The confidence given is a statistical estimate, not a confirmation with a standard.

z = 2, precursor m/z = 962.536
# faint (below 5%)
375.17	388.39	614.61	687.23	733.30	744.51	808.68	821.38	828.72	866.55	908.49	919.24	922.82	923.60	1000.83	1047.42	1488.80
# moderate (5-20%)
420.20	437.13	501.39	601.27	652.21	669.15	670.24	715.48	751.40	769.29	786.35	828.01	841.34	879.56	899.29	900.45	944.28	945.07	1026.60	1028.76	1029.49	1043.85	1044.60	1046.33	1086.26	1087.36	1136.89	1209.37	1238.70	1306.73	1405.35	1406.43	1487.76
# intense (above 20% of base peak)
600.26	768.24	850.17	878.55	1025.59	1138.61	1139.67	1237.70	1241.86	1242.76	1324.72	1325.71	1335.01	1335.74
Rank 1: [Gln->pyro-Glu]-QNPNYSVLFYTIILKK (0.99)
Molecular formula: C93H142N20O24
Calculated mass: 1923.0506 Da
Backbone bonds with an ion: 9 of 15
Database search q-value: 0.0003
Taxon: Pisum sativum
Observed mass: 1923.057 Da
Fragment annotation:
* 420.20 = b4-17
* 437.13 = b4
* 501.39 = y4
* 600.26 = b5
* 601.27 = b5 isotope
* 669.15 = b6-18
* 687.23 = b6
* 715.48 = y6
* 744.51 = y12^2
* 768.24 = b7-18
* 786.35 = b7
* 850.17 = y14^2
* 878.55 = y7
* 879.56 = y7 isotope
* 899.29 = b8
* 900.45 = b8 isotope
* 1025.59 = y8
* 1026.60 = y8 isotope
* 1029.49 = b9-17
* 1046.33 = b9
* 1047.42 = b9 isotope
* 1138.61 = y9
* 1139.67 = y9 isotope
* 1209.37 = b10
* 1237.70 = y10
* 1238.70 = y10 isotope
* 1306.73 = y11-18
* 1324.72 = y11
* 1325.71 = y11 isotope
* 1487.76 = y12
* 1488.80 = y12 isotope

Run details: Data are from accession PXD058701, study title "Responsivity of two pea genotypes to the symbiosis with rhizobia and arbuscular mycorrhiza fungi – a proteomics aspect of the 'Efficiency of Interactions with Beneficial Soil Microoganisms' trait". The sample material stems from Lathyrus oleraceus. Recorded for this sample: strain: k-3358 (low responsive); material: root; treatment: non-inoculated control; time: 4 weeks growth; medium: non-sterile soil. Digested with trypsin. Fragmentation by CID; spectra measured on LTQ Orbitrap. Fragment masses are of low resolution, good to about 0.5 m/z.